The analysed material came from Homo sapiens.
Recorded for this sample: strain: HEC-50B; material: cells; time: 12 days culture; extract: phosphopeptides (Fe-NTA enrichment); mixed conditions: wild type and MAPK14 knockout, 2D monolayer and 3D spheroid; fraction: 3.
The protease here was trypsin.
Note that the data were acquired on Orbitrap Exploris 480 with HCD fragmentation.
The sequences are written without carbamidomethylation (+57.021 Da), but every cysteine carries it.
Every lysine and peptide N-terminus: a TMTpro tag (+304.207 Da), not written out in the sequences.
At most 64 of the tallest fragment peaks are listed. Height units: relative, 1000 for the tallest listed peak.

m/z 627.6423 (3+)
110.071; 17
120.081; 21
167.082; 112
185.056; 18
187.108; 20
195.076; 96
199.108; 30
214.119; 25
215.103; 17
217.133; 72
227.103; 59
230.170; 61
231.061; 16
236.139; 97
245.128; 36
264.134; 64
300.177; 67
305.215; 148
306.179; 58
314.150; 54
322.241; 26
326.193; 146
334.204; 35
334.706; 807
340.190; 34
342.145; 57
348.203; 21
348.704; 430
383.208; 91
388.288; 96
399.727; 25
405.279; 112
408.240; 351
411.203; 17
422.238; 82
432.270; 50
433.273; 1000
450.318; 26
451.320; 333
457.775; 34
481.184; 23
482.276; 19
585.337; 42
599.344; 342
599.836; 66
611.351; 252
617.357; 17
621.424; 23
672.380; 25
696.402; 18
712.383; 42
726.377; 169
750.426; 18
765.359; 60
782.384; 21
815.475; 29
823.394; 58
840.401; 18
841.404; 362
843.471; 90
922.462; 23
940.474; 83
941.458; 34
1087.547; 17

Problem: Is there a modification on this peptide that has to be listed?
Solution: Yes. On the peptide: phosphorylation on S3.

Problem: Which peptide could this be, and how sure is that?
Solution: QPS(+79.97)PFVDDCK [very strong, 99%]

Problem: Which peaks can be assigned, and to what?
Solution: 451.320 = y1, 611.351 = y2, 306.179 = y2++, 726.377 = y3, 841.404 = y4, 940.474 = y5, 1087.547 = y6, 433.273 = b1, 823.394 = y4-H2O, 922.462 = y5-H2O, 599.344 = b3-H3PO4, 696.402 = b4-H3PO4, 843.471 = b5-H3PO4, 405.279 = a1, 187.108 = internal-VD-CO, 215.103 = internal-VD, 217.133 = internal-PF-CO, 231.061 = internal-DD, 245.128 = internal-PF, 120.081 = Imm-F, 305.215 = cleaved tag

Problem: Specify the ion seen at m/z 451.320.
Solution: Ion y1 is the peak at m/z 451.320: the last residue (K), charge 1+.

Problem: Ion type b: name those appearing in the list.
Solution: b1.